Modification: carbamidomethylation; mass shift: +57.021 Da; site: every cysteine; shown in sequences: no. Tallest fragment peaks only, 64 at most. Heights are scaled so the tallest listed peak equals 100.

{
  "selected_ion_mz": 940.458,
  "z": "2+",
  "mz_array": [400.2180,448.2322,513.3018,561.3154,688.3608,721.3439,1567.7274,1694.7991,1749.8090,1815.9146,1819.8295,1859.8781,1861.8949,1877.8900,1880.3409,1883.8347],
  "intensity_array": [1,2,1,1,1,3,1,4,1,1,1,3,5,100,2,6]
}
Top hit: LAQSLGNM[+15.9949]SQICICIR (0.90)
Measured neutral mass: 1878.901 Da
Peak annotations: 400.2180 b(4) | 448.2322 y(3) | 513.3018 b(5) | 561.3154 y(4) | 721.3439 y(5) | 1567.7274 y(13) | 1749.8090 y(15)-NH3

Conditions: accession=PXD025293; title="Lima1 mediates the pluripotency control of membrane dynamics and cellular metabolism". Sample organism: Mus musculus. The sample: treatment: proximity-dependent biotinylation of Lima1 interactors; extract: anti-biotin antibody enrichment of biotinylated peptides. The enzyme used for digestion was trypsin. Mass spectrometer used: timsTOF Pro. Note that fragments of known charge are reported as if singly charged.